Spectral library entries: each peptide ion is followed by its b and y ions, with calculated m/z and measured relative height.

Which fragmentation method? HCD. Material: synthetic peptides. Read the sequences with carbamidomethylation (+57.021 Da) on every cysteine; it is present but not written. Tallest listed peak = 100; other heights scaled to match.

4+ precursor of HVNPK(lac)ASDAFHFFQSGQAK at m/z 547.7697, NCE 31
147.1128; 97 (y1)
218.1499; 30 (y2)
237.1346; 46 (b2)
324.6768; 8 (b5++)
351.1775; 41 (b3)
383.1981; 5 (y7++)
403.2299; 3 (y4)
448.2303; 77 (b4)
475.2299; 10 (b12+++)
496.7434; 3 (b9++)
524.2527; 1 (b13+++)
525.2618; 100 (y9++)
618.3206; 5 (y6)
634.3146; 49 (y11++)
648.3464; 13 (b5)
651.3148; 11 (y17+++)
691.8280; 27 (y12++)
719.3835; 7 (b6)
735.3441; 43 (y13++)
765.3890; 33 (y7)
770.8626; 66 (y14++)
912.4574; 15 (y8)
1021.4794; 10 (b18++)
1049.5164; 14 (y9)
1196.5847; 2 (y10)

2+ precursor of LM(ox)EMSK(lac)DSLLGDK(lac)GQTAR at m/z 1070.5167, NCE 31
175.1190; 36 (y1)
246.1561; 18 (y2)
261.1267; 41 (b2)
347.2037; 9 (y3)
390.1693; 31 (b3)
475.2623; 10 (y4)
521.2098; 5 (b4)
532.2838; 35 (y5)
609.3279; 2 (y11++)
732.3999; 44 (y6)
808.3579; 2 (b6)
847.4268; 12 (y7)
904.4483; 100 (y8)
923.3849; 17 (b7)
1010.4169; 2 (b8)
1017.5323; 62 (y9)
1130.6165; 17 (y10)
1217.6484; 20 (y11)
1236.5851; 5 (b10)
1332.6754; 23 (y12)
1619.8235; 7 (y14)
1750.8640; 3 (y15)

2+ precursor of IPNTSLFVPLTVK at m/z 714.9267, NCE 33
147.1128; 26 (y1)
211.1441; 19 (b2)
246.1812; 9 (y2)
325.1870; 5 (b3)
347.2289; 15 (y3)
460.3130; 5 (y4)
513.2667; 4 (b5)
557.3657; 100 (y5)
656.4341; 20 (y6)
658.3846; 21 (y12++)
803.5026; 36 (y7)
872.4876; 11 (b8)
916.5866; 24 (y8)
1003.6187; 32 (y9)
1104.6664; 23 (y10)
1218.7092; 26 (y11)
1315.7620; 7 (y12)

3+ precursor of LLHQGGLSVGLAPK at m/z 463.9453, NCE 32
147.1128; 21 (y1)
227.1754; 4 (b2)
244.1656; 86 (y2)
292.6920; 5 (y6++)
303.6715; 2 (b6++)
315.2027; 22 (y3)
364.2343; 11 (b3)
403.7296; 6 (b8++)
421.2607; 1 (y9++)
428.2867; 8 (y4)
485.3082; 100 (y5)
492.2929; 6 (b4)
549.3143; 4 (b5)
582.3302; 2 (y12++)
584.3766; 19 (y6)
606.3358; 26 (b6)
638.8723; 4 (y13++)
671.4086; 25 (y7)
719.4199; 15 (b7)
806.4519; 18 (b8)
841.5142; 1 (y9)
898.5356; 1 (y10)
905.5203; 2 (b9)
962.5418; 2 (b10)
1026.5942; 1 (y11)

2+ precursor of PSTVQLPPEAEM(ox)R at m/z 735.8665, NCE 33
175.1190; 54 (y1)
185.0921; 36 (b2)
385.2082; 11 (b4)
513.2667; 19 (b5)
958.4662; 66 (y8)
1086.5248; 100 (y9)
1286.6409; 21 (y11)
1373.6730; 26 (y12)

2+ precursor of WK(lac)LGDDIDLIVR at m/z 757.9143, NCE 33
175.1190; 10 (y1)
274.1874; 4 (y2)
387.2027; 30 (b2)
387.2714; 3 (y3)
500.2867; 6 (b3)
500.3555; 21 (y4)
557.3082; 1 (b4)
615.3824; 7 (y5)
664.8746; 1 (y11++)
728.4665; 15 (y6)
787.3621; 1 (b6)
843.4935; 15 (y7)
958.5204; 8 (y8)
1015.5419; 55 (y9)
1128.6259; 100 (y10)
1328.7421; 14 (y11)

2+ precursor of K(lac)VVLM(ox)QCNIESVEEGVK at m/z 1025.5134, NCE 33
147.1128; 35 (y1)
246.1812; 6 (y2)
300.1918; 100 (b2)
303.2027; 21 (y3)
399.2602; 77 (b3)
432.2453; 23 (y4)
512.3442; 9 (b4)
561.2878; 28 (y5)
660.3563; 9 (y6)
747.3883; 35 (y7)
876.4309; 47 (y8)
989.5150; 15 (y9)
1103.5579; 24 (y10)
1174.5958; 8 (b9)

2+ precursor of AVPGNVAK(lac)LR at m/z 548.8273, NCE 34
171.1128; 9 (b2)
175.1190; 100 (y1)
288.2030; 8 (y2)
325.1870; 2 (b4)
439.2299; 3 (b5)
463.7745; 38 (y8++)
488.3191; 7 (y3)
559.3562; 39 (y4)
658.4246; 11 (y5)
772.4676; 15 (y6)
829.4890; 38 (y7)
926.5418; 31 (y8)

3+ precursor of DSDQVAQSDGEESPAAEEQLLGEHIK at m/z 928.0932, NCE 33
147.1128; 10 (y1)
203.0663; 33 (b2)
260.1969; 14 (y2)
318.0932; 27 (b3)
397.2558; 25 (y3)
446.1518; 74 (b4)
526.2984; 9 (y4)
545.2202; 35 (b5)
583.3198; 58 (y5)
616.2573; 13 (b6)
696.4039; 36 (y6)
717.8830; 31 (y13++)
744.3159; 3 (b7)
761.3990; 15 (y14++)
809.4880; 23 (y7)
831.3479; 4 (b8)
890.4416; 4 (y16++)
918.9523; 8 (y17++)
937.5466; 18 (y8)
976.4658; 6 (y18++)
1019.9818; 15 (y19++)
1066.5891; 30 (y9)
1084.0111; 5 (y20++)
1119.5297; 13 (y21++)
1195.6317; 40 (y10)
1266.6688; 31 (y11)
1337.7059; 17 (y12)
1434.7587; 100 (y13)
1521.7908; 31 (y14)
1650.8334; 11 (y15)
1836.8973; 4 (y17)

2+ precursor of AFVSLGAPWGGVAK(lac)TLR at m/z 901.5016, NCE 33
175.1190; 13 (y1)
219.1128; 19 (b2)
288.2030; 2 (y2)
318.1812; 6 (b3)
389.2507; 3 (y3)
405.2133; 2 (b4)
530.3009; 2 (y9++)
578.8273; 4 (y10++)
589.3668; 2 (y4)
660.4039; 4 (y5)
816.4938; 7 (y7)
873.5153; 15 (y8)
1059.5946; 5 (y9)
1156.6473; 100 (y10)
1227.6844; 10 (y11)
1284.7059; 35 (y12)
1397.7899; 4 (y13)
1484.8220; 9 (y14)

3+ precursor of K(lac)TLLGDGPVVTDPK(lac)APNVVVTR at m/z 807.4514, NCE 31
175.1190; 5 (y1)
276.1666; 6 (y2)
302.1711; 11 (b2)
350.6974; 1 (b6++)
375.2350; 10 (y3)
379.2082; 3 (b7++)
392.7374; 21 (y7++)
415.2551; 24 (b3)
427.7345; 10 (b8++)
474.3035; 14 (y4)
477.2687; 3 (b9++)
526.8030; 2 (b10++)
528.3140; 2 (y9++)
528.3392; 14 (b4)
573.3719; 6 (y5)
576.8404; 80 (y10++)
585.3607; 3 (b5)
634.3539; 5 (y11++)
683.3666; 3 (b13++)
684.8777; 1 (y12++)
687.4148; 8 (y6)
700.3876; 11 (b6)
734.4119; 1 (y13++)
757.4091; 30 (b7)
783.4247; 1 (b14++)
784.4676; 100 (y7)
855.5047; 47 (y8)
867.4696; 1 (b16++)
953.5302; 22 (b9)
974.0253; 1 (b18++)
1052.5986; 4 (b10)
1055.6207; 10 (y9)
1152.6736; 71 (y10)
1267.7004; 8 (y11)
1268.6732; 11 (b12)
1365.7261; 1 (b13)
1368.7482; 10 (y12)
1467.8165; 2 (y13)
1566.8850; 1 (y14)
1636.8793; 1 (b15)

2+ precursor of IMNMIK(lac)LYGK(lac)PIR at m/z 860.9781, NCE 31
175.1190; 47 (y1)
245.1318; 40 (b2)
359.1747; 60 (b3)
385.2558; 43 (y3)
490.2152; 25 (b4)
585.3719; 2 (y4)
642.3933; 55 (y5)
717.3802; 5 (b11++)
805.4567; 100 (y6)
918.5407; 94 (y7)
1079.5627; 2 (b8)
1118.6569; 66 (y8)
1231.7408; 21 (y9)
1362.7814; 7 (y10)
1476.8243; 6 (y11)
1607.8647; 17 (y12)

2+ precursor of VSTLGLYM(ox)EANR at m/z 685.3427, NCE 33
175.1190; 13 (y1)
187.1077; 10 (b2)
288.1554; 11 (b3)
289.1619; 8 (y2)
360.1990; 13 (y3)
400.1738; 7 (y6++)
401.2395; 1 (b4)
456.7158; 2 (y7++)
458.2609; 2 (b5)
485.2266; 2 (y8++)
489.2416; 14 (y4)
541.7686; 3 (y9++)
636.2770; 24 (y5)
799.3403; 56 (y6)
912.4244; 18 (y7)
969.4459; 100 (y8)
1082.5299; 18 (y9)
1183.5776; 9 (y10)
1270.6096; 9 (y11)